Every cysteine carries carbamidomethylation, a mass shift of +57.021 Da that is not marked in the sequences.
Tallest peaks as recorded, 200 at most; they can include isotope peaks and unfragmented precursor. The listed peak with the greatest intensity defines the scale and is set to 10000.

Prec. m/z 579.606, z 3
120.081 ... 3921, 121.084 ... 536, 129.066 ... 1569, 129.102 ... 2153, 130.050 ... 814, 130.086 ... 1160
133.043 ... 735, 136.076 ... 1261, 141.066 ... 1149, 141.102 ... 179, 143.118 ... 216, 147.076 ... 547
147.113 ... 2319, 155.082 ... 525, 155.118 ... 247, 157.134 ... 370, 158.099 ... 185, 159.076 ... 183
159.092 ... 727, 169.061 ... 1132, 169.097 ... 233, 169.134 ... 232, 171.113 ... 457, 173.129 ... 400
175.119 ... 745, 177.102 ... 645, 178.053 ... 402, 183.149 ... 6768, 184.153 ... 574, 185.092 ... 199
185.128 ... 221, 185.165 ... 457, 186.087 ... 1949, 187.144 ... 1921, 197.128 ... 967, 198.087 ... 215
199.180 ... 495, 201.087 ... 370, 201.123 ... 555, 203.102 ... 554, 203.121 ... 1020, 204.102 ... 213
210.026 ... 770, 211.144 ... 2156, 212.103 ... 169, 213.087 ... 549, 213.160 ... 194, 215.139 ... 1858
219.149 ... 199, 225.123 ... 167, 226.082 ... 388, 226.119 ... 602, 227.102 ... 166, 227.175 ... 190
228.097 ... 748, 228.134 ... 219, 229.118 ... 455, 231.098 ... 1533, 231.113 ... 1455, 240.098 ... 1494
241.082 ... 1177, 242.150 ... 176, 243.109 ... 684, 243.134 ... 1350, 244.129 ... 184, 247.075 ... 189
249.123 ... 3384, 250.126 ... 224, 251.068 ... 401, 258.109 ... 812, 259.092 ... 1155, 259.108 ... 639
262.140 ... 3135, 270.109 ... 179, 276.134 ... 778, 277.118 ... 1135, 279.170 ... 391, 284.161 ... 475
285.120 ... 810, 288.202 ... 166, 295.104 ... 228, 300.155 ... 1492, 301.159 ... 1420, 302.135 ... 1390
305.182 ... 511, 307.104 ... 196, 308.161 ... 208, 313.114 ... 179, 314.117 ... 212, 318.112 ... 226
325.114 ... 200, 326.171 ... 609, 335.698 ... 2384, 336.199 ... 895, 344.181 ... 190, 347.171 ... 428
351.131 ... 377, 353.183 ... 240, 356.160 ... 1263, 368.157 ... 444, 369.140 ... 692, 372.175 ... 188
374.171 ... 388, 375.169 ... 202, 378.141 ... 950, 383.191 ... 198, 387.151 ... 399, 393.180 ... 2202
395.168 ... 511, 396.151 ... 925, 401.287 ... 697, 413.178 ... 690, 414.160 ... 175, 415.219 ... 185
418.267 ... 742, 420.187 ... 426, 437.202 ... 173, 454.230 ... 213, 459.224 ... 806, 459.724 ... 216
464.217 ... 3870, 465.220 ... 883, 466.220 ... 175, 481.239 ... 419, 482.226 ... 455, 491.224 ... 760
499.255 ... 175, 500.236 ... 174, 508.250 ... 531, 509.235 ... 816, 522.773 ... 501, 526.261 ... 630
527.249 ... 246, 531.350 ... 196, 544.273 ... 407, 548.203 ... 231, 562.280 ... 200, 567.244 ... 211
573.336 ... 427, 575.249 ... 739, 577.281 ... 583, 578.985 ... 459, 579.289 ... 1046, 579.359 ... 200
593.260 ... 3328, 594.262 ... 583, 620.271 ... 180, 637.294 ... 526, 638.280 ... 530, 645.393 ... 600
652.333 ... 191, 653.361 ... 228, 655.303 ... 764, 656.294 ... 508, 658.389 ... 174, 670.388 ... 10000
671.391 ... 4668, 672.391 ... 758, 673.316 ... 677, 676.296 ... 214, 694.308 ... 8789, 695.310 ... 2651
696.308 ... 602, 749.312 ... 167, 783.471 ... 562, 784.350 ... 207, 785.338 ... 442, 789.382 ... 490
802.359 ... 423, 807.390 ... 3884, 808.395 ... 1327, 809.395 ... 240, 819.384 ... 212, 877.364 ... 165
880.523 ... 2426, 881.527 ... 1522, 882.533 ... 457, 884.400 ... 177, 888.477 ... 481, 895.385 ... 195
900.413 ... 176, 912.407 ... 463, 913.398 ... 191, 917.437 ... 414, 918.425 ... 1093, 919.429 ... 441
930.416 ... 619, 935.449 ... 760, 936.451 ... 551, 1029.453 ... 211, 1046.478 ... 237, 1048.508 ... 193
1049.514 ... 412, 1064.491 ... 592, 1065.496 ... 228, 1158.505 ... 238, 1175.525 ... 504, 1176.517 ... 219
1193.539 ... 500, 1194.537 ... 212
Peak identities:
ion	m/z
y1	147.113
y2	262.140
y3	393.180
y4	464.217
y5	593.260
y6	694.308
y7	807.390
y8	935.449
y9	1064.491
y10	1193.539
b2	186.087
b3	243.109
b6	544.273
b7	673.316
b8	802.359
b9	930.416
y1-18	129.102
y1-17	130.086
y2-18	244.129
y3-18	375.169
y5-18	575.249
y6-18	676.296
y7-18	789.382
y8-18	917.437
y8-17	918.425
y8-18^2+	459.224
y9-18	1046.478
y10-18	1175.525
b2-17	169.061
b3-17	226.082
b4-17	313.114
b5-18	413.178
b5-17	414.160
b6-18	526.261
b6-17	527.249
b7-18	655.303
b7-17	656.294
b8-18	784.350
b8-17	785.338
b9-18	912.407
b9-17	913.398
internal-TEA	302.135
internal-AMD	318.112
internal-TLE-18	326.171
internal-TLE	344.181
internal-EEQ-18	369.140
internal-LEE	372.175
internal-EEQ	387.151
internal-LTEA	415.219
internal-LEEQ	500.236
y8-18^2+ iso1	459.724
y4 iso1	465.220
y4 iso2	466.220
y5 iso1	594.262
y6 iso1	695.310
y6 iso2	696.308
y7 iso1	808.395
y7 iso2	809.395
y8-17 iso1	919.429
y8 iso1	936.451
y9 iso1	1065.496
y10 iso1	1194.537
Peptide candidates:
1) ANGSTLEEQLTEAMDK - 99%
PTMs: none; Cleavages seen: 12 of 15; Protein's organism: Porites lobata; Order not shown by the fragments: A1-N2, S4-L6

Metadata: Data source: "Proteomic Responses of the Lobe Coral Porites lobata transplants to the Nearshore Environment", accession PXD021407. Sample: Porites lobata. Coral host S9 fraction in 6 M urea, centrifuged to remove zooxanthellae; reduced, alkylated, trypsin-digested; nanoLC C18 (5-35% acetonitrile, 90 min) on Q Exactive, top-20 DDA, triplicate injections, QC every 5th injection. The sample: material: coral fragment; extract: host S9 post-mitochondrial protein fraction, tryptic digest. Protein cleavage by trypsin. Fragmentation: HCD; instrument: Q Exactive.